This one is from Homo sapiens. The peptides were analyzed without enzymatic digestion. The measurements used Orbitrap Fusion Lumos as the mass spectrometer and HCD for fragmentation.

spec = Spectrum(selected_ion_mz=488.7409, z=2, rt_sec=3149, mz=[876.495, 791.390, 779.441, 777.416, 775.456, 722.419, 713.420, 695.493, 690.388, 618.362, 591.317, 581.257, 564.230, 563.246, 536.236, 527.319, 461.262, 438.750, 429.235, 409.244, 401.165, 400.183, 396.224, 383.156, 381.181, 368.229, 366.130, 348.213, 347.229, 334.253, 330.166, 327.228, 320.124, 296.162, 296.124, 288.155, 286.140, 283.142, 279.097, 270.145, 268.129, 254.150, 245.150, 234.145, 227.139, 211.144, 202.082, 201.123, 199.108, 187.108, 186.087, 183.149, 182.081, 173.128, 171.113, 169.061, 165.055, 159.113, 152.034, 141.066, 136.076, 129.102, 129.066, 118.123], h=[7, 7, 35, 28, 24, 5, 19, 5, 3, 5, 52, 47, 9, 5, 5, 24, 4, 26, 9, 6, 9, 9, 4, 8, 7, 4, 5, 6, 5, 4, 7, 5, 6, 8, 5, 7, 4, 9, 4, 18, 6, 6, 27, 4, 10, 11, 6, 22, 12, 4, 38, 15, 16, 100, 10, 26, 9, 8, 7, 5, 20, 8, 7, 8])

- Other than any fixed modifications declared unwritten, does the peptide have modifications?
  No.

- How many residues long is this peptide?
  The peptide is 9 residues long.

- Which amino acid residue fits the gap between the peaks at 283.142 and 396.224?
  Spacing 113.082 -> leucine or isoleucine (L/I), residue mass 113.084.

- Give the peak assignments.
  182.081: y1 | 296.124: y2 | 383.156: y3 | 581.257: y5 | 791.390: y7 | 186.087: b2 | 283.142: b3 | 396.224: b4 | 279.097: y2-NH3 | 366.130: y3-NH3 | 563.246: y5-H2O | 564.230: y5-NH3 | 169.061: b2-NH3 | 368.229: a4 | 268.129: internal-PTS-H2O | 286.140: internal-PTS | 400.183: internal-PTSN | 409.244: internal-PLPT | 136.076: imm Y

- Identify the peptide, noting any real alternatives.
  GQPLPTSNY - near certain